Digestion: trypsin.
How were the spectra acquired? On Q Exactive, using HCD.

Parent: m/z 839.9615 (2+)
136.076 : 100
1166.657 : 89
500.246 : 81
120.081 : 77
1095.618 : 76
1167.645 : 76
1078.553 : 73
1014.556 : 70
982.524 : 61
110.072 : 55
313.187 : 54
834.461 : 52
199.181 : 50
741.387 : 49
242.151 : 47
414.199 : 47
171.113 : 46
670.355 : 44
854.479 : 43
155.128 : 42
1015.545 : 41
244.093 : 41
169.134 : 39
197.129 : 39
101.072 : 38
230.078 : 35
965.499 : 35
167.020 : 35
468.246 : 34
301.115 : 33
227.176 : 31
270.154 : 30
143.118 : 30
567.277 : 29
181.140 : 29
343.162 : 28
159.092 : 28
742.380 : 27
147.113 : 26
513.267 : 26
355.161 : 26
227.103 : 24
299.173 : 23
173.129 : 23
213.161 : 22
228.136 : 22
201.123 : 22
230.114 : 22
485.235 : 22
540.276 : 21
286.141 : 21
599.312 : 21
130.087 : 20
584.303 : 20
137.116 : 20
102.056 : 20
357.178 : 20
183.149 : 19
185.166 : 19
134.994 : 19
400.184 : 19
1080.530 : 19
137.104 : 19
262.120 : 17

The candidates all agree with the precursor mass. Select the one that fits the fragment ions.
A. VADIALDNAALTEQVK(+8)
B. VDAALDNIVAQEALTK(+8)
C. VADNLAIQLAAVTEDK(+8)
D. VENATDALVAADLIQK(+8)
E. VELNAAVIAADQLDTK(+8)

C
b and y ion matches: 3 for A, 4 for B, 15 for C, 3 for D and 2 for E.

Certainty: near certain, 99%
Interpreted peaks: immonium Q (101.072) | immonium E (102.056) | y1-18 (137.116) | a2 (143.118) | y1 (155.128) | b2 (171.113) | internal-AAV (242.151) | y2 (270.154) | b3 (286.141) | internal-NLA (299.173) | internal-ADN (301.115) | internal-AIQ (313.187) | internal-DNL (343.162) | b4 (400.184) | internal-ADNL (414.199) | y4 (500.246) | b5 (513.267) | b6-17 (567.277) | b6 (584.303) | y5 (599.312) | y6 (670.355) | y7 (741.387) | y8 (854.479) | y9-17 (965.499) | y9 (982.524) | y10 (1095.618) | y11 (1166.657)